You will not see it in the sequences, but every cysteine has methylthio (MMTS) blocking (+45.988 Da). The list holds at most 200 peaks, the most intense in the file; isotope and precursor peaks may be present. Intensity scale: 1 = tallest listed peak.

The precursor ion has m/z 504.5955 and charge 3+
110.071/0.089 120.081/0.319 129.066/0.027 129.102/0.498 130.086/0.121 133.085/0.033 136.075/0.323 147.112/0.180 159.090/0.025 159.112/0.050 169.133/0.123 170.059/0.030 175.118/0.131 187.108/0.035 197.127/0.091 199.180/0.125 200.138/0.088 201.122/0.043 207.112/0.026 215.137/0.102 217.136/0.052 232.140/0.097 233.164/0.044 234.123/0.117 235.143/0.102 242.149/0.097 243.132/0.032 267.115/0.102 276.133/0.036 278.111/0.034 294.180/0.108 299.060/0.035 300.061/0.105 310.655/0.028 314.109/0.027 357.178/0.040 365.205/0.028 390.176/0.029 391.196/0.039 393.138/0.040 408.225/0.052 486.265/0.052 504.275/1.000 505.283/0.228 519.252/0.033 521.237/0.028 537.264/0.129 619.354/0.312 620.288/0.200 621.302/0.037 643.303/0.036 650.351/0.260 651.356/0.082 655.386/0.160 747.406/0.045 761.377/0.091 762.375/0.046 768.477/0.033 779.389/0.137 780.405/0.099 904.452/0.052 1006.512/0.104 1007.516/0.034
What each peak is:
* 147.112 = y1 +K
* 294.180 = y2 +F
* 408.225 = y3 +N
* 537.264 = y4 +E
* 650.351 = y5 +L
* 779.389 = y6 +E
* 310.655 = b5 2+
* 129.102 = y1-H2O
* 130.086 = y1-NH3
* 391.196 = y3-NH3
* 519.252 = y4-H2O
* 761.377 = y6-H2O
* 357.178 = int. LEN
* 393.138 = int. NYD
* 521.237 = int. KNYD
* 120.081 = imm. F
* 136.075 = imm. Y
* 651.356 = y5 13C
* 762.375 = y6-H2O 13C
Sequence: VKNYDIELENFK
Match probability: 0.99
Lower-ranked matches: n/a
Mods: none
Formula: C69H106N16O22
Precursor mass error: -1.4 ppm
Share of listed intensity explained: 37%
Backbone bonds with an ion: 7 of 11
Species: Saccharomyces cerevisiae
Neutral mass: 1510.765 Da
Residues whose order the peaks leave open: V1-D5

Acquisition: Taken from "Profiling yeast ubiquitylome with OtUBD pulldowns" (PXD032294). The sample comes from Saccharomyces cerevisiae. Sample details: material: whole cell lysate, affinity pulldown eluate; medium: YPD; time: mid-exponential phase. Proteins were subjected to digestion with trypsin. Mass spectrometer used: Q Exactive.